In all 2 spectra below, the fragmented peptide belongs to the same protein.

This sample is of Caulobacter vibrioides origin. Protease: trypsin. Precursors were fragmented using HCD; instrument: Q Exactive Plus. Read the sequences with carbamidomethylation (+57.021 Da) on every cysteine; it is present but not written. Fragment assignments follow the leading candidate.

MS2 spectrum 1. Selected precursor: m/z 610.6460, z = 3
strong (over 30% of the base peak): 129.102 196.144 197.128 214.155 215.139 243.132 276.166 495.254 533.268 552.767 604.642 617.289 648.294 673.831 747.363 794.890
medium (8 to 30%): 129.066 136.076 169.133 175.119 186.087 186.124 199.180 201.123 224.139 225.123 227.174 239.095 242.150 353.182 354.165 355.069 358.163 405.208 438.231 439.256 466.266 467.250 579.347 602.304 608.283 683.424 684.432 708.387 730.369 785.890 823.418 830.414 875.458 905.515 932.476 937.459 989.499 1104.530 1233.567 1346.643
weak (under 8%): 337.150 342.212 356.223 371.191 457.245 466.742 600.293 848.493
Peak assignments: 175.119: y1; 276.166: y2; 405.208: y3; 533.268: y4; 648.294: y5; 747.363: y6; 875.458: y7; 438.231: y7++; 932.476: y8; 466.742: y8++; 989.499: y9; 495.254: y9++; 1104.530: y10; 552.767: y10++; 1233.567: y11; 617.289: y11++; 1346.643: y12; 673.831: y12++; 730.369: y13++; 794.890: y14++; 242.150: b2; 371.191: b3; 608.283: y11-H2O++; 785.890: y14-H2O++; 224.139: b2-H2O; 225.123: b2-NH3; 353.182: b3-H2O; 354.165: b3-NH3; 466.266: b4-H2O; 467.250: b4-NH3; 579.347: b5-H2O; 708.387: b6-H2O; 823.418: b7-H2O; 937.459: b9-H2O; 214.155: a2; 604.642: precursor-H2O+++; 186.124: int GK; 199.180: int IL-CO; 215.139: int IE-CO; 227.174: int IL; 243.132: int IE; 342.212: int GGKV; 358.163: int LED
Putative peptide: QIEILEDGGKVDQETR, high, 99%

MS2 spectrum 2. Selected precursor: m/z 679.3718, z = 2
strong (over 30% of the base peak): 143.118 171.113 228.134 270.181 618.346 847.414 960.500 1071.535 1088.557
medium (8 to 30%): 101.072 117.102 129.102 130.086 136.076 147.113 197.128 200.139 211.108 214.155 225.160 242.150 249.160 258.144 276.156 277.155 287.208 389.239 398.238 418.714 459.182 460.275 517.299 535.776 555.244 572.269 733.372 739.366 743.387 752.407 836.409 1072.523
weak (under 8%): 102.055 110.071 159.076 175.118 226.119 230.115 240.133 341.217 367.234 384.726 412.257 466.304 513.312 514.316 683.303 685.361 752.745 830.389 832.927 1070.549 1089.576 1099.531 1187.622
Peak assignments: 147.113: y1; 276.156: y2; 389.239: y3; 460.275: y4; 517.299: y5; 618.346: y6; 733.372: y7; 847.414: y8; 960.500: y9; 1088.557: y10; 1187.622: y11; 171.113: b2; 270.181: b3; 398.238: b4; 129.102: y1-H2O; 130.086: y1-NH3; 258.144: y2-H2O; 830.389: y8-NH3; 1070.549: y10-H2O; 1071.535: y10-NH3; 535.776: y10-H2O++; 143.118: a2; 159.076: int TG; 200.139: int VQ-CO; 214.155: int QI-CO; 228.134: int VQ; 230.115: int TGA; 242.150: int QI; 341.217: int LVQ; 101.072: Imm-Q; 102.055: Imm-E
Putative peptide: GLVQINDTGAIEK, high, 99%

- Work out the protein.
  Aspartyl/glutamyl-tRNA(Asn/Gln) amidotransferase subunit B (gatB, Q9A5L1).

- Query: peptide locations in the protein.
  QIEILEDGGKVDQETR (256-271), GLVQINDTGAIEK (432-444).

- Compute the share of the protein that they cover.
  Covered: 29 of 498 residues = 6%.